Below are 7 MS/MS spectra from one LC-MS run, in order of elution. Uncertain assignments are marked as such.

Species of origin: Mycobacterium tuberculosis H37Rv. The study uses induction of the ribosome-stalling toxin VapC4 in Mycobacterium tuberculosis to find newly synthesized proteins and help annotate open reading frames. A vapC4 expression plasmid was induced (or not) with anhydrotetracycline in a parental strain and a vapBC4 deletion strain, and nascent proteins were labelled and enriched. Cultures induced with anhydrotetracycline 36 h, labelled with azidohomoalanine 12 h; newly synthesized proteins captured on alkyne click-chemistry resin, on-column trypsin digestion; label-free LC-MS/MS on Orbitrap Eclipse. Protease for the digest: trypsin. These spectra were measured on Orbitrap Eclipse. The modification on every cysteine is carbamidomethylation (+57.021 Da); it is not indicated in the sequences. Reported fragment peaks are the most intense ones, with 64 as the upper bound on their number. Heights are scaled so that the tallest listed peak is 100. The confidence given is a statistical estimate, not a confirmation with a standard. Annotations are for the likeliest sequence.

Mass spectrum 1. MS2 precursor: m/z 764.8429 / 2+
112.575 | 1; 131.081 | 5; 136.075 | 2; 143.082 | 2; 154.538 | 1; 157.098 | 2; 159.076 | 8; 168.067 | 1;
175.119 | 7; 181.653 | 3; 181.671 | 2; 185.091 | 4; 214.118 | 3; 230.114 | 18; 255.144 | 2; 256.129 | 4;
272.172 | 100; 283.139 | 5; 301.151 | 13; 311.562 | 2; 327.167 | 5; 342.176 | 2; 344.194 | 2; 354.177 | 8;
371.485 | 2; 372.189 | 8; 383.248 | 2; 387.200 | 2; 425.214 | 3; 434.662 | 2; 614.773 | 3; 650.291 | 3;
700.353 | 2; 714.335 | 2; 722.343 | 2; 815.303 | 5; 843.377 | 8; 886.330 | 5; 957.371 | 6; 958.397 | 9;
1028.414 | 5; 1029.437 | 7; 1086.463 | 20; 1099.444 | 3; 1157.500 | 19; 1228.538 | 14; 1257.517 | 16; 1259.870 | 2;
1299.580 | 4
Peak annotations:
| m/z | ion |
|---|---|
| 175.119 | y1 |
| 272.172 | y2 |
| 387.200 | y3 |
| 714.335 | y5 |
| 843.377 | y6 |
| 958.397 | y7 |
| 1029.437 | y8 |
| 1086.463 | y9 |
| 1157.500 | y10 |
| 1228.538 | y11 |
| 614.773 | y11^2 |
| 1299.580 | y12 |
| 650.291 | y12^2 |
| 159.076 | b2 |
| 230.114 | b3 |
| 301.151 | b4 |
| 372.189 | b5 |
| 1257.517 | b13 |
| 255.144 | y2-NH3 |
| 283.139 | b4-H2O |
| 354.177 | b5-H2O |
| 425.214 | b6-H2O |
| 131.081 | a2 |
| 344.194 | a5 |
| 143.082 | internal AA |
| 214.118 | internal AAA |
Candidates:
1. SAAAAAGADEW(kyn)HDPR - high
Modifications: oxidation to kynurenine on W11
Chemical formula: C63H93N21O24

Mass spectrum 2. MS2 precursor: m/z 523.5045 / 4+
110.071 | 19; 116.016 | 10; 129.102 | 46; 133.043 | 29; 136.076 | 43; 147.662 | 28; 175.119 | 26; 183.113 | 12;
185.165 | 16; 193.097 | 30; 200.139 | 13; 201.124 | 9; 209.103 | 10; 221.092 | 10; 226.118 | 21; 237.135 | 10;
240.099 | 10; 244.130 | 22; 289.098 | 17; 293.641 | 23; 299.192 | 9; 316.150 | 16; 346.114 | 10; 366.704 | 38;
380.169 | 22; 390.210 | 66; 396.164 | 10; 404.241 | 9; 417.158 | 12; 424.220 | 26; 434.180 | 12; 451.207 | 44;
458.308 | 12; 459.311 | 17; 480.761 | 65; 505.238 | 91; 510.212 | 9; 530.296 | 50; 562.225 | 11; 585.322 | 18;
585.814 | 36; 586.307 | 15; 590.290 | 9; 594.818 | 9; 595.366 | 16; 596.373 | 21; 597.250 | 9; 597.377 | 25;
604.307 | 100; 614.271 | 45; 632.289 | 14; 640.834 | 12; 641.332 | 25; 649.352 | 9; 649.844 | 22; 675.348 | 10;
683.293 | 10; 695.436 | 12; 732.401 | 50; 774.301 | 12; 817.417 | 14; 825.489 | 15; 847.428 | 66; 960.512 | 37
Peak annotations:
| m/z | ion |
|---|---|
| 175.119 | y1 |
| 390.210 | y3 |
| 505.238 | y4 |
| 604.307 | y5 |
| 732.401 | y6 |
| 366.704 | y6^2 |
| 847.428 | y7 |
| 424.220 | y7^2 |
| 960.512 | y8 |
| 480.761 | y8^2 |
| 530.296 | y9^2 |
| 380.169 | b3 |
| 451.207 | b4 |
| 614.271 | b5 |
| 774.301 | b6 |
| 585.322 | y10-H2O^2 |
| 585.814 | y10-NH3^2 |
| 649.352 | y11-H2O^2 |
| 649.844 | y11-NH3^2 |
| 434.180 | b4-NH3 |
| 209.103 | internal HA |
| 244.130 | internal DK |
| 289.098 | internal CQ |
| 316.150 | internal VDT |
| 417.158 | internal CQQ |
| 110.071 | imm H |
| 133.043 | imm C(cam) |
| 136.076 | imm Y |
Candidates:
1. NQHAYCQQVLDKVDTNR selected as M+2 - very high
Modifications: only the fixed ones
Chemical formula: C86H137N29O30S

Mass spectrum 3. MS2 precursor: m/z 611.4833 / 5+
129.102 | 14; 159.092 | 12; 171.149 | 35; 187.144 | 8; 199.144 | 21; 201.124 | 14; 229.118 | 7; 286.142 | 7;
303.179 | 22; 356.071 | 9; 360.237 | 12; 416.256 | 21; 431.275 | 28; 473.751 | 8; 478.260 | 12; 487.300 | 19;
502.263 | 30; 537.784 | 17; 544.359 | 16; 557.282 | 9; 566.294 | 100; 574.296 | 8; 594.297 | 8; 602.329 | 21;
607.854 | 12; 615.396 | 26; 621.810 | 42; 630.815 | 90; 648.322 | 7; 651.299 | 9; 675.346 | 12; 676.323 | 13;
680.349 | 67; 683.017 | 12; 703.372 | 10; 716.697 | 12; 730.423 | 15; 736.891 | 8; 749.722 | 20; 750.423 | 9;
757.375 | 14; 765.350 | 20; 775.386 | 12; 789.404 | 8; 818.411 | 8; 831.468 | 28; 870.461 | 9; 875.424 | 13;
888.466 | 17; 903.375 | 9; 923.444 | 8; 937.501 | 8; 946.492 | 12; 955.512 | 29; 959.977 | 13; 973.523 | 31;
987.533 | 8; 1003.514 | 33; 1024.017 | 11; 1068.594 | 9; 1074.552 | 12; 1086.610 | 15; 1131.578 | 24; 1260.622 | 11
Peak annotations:
| m/z | ion |
|---|---|
| 651.299 | y12^2 |
| 765.350 | y14^2 |
| 594.297 | b6 |
| 129.102 | y1-H2O |
| 159.092 | imm W |
Candidates:
1. VQATGHQVIWQCDPMHGNTHESSTGFK selected as M+1 - very low

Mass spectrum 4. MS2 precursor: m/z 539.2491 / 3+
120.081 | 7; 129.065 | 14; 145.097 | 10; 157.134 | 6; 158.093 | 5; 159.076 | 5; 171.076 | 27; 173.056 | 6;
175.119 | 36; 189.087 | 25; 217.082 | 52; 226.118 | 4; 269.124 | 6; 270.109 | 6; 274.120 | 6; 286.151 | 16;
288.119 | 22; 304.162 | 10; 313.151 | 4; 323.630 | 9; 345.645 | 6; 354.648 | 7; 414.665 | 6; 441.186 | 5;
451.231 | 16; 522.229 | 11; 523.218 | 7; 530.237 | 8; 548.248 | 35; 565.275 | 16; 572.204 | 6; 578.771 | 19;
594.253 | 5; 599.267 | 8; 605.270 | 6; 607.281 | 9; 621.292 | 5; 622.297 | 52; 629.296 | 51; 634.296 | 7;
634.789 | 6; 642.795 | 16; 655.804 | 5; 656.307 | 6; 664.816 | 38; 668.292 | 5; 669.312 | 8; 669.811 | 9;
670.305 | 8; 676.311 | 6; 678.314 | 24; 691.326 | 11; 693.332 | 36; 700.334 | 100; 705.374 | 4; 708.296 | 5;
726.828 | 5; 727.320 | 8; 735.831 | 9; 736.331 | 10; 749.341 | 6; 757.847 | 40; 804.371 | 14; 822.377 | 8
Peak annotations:
| m/z | ion |
|---|---|
| 175.119 | y1 |
| 304.162 | y2 |
| 451.231 | y3 |
| 226.118 | y3^2 |
| 565.275 | y4 |
| 622.297 | y5 |
| 693.332 | y6 |
| 522.229 | y9^2 |
| 578.771 | y10^2 |
| 629.296 | y11^2 |
| 664.816 | y12^2 |
| 700.334 | y13^2 |
| 757.847 | y14^2 |
| 217.082 | b2 |
| 288.119 | b3 |
| 158.093 | y1-NH3 |
| 286.151 | y2-H2O |
| 548.248 | y4-NH3 |
| 605.270 | y5-NH3 |
| 676.311 | y6-NH3 |
| 655.804 | y12-H2O^2 |
| 656.307 | y12-NH3^2 |
| 691.326 | y13-H2O^2 |
| 749.341 | y14-NH3^2 |
| 270.109 | b3-H2O |
| 189.087 | a2 |
| 129.065 | internal AG |
| 120.081 | imm F |
Candidates:
1. TDAATLAQEAGNFER, carrying a sodium ion in place of a proton (+21.982 Da) at an undetermined site - high

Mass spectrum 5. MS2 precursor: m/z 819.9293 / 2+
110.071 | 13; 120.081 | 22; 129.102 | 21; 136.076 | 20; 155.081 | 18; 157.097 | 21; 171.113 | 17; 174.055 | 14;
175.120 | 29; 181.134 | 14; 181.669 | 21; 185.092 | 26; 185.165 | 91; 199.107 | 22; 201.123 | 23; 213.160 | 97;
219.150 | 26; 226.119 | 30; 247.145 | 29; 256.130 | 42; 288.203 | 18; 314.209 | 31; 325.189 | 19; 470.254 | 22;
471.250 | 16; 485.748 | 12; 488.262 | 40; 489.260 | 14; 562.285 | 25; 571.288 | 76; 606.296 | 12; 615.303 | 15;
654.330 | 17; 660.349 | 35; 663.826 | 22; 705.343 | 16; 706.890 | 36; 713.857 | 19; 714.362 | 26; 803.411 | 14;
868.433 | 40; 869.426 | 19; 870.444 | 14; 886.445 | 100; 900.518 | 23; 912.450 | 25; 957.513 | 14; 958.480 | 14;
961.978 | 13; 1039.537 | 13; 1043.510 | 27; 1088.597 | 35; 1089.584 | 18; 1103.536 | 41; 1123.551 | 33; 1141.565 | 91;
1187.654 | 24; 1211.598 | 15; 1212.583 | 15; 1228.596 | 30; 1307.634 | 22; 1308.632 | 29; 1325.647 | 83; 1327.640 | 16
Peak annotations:
| m/z | ion |
|---|---|
| 175.120 | y1 |
| 288.203 | y2 |
| 660.349 | y5 |
| 886.445 | y7 |
| 1141.565 | y10 |
| 571.288 | y10^2 |
| 1228.596 | y11 |
| 1325.647 | y12 |
| 713.857 | y13^2 |
| 213.160 | b2 |
| 314.209 | b3 |
| 488.262 | y3-H2O |
| 868.433 | y7-H2O |
| 869.426 | y7-NH3 |
| 1123.551 | y10-H2O |
| 562.285 | y10-H2O^2 |
| 606.296 | y11-NH3^2 |
| 1307.634 | y12-H2O |
| 1308.632 | y12-NH3 |
| 654.330 | y12-H2O^2 |
| 705.343 | y13-NH3^2 |
| 185.165 | a2 |
| 155.081 | internal PG |
| 157.097 | internal PS-CO |
| 171.113 | internal TP-CO |
| 185.092 | internal PS |
| 199.107 | internal TP |
| 201.123 | internal VT |
| 256.130 | internal PGT |
| 714.362 | y13^2 13C |
Candidates:
1. IVTPSPGTPEGPW(diox)LR - high
Modifications: dioxidation on W13
Chemical formula: C74H115N19O23

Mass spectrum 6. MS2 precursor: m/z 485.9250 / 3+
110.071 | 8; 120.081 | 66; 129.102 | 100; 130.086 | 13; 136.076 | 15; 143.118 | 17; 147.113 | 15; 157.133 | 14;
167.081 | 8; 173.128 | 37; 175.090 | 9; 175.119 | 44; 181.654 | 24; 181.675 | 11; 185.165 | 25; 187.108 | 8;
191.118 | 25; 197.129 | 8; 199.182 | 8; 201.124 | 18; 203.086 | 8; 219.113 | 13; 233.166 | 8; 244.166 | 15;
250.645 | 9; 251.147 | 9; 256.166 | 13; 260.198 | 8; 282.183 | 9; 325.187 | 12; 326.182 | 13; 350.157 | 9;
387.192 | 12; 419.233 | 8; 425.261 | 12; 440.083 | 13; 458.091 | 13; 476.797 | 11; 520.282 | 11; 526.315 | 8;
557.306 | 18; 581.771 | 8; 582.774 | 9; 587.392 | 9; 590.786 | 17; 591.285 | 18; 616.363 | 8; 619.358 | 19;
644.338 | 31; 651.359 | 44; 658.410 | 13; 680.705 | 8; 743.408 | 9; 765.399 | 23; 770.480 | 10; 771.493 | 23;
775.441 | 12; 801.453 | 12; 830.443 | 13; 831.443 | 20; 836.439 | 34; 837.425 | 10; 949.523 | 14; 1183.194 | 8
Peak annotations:
| m/z | ion |
|---|---|
| 175.119 | y1 |
| 425.261 | y3 |
| 651.359 | y5 |
| 326.182 | y5^2 |
| 765.399 | y6 |
| 836.439 | y7 |
| 949.523 | y8 |
| 129.102 | a2 |
| 110.071 | imm H |
| 120.081 | imm F |
Candidates:
1. GVMAFLANPELHR selected as M+1 - very high
Modifications: none
Chemical formula: C65H103N19O17S

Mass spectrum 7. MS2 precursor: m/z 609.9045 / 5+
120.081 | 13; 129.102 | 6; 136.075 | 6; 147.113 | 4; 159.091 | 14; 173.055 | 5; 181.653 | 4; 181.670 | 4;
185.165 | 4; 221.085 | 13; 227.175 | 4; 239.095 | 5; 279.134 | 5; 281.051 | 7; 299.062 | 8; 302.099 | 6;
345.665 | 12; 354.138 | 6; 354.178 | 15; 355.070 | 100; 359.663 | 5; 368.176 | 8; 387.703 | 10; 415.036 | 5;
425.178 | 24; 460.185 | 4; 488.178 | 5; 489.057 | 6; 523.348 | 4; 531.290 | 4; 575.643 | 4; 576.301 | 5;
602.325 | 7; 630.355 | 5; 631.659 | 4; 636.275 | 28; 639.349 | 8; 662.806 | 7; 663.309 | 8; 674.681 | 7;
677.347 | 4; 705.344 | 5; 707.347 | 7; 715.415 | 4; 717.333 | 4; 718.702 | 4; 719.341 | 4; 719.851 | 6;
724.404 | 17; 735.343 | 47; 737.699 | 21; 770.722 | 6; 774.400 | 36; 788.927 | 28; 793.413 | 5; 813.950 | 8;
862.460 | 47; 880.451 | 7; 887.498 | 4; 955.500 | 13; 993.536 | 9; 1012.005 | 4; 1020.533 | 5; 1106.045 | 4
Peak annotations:
| m/z | ion |
|---|---|
| 147.113 | y1 |
| 576.301 | y6 |
| 677.347 | y7 |
| 774.400 | y8 |
| 387.703 | y8^2 |
| 639.349 | y12^2 |
| 724.404 | y14^2 |
| 788.927 | y15^2 |
| 862.460 | y16^2 |
| 955.500 | y17^2 |
| 1106.045 | y20^2 |
| 737.699 | y20^3 |
| 770.722 | y21^3 |
| 354.138 | b3 |
| 425.178 | b4 |
| 636.275 | b6 |
| 735.343 | b7 |
| 368.176 | b7^2 |
| 129.102 | y1-H2O |
| 717.333 | b7-H2O |
| 359.663 | b7-NH3^2 |
| 707.347 | a7 |
| 173.055 | internal GD |
| 302.099 | internal GDE |
| 488.178 | internal GDEW |
| 120.081 | imm F |
| 159.091 | imm W |
Candidates:
1. DTHAPNVVGDEWFEGLRPHLPTTGEAAK selected as M+1 - very high
Modifications: none
Chemical formula: C135H202N38O43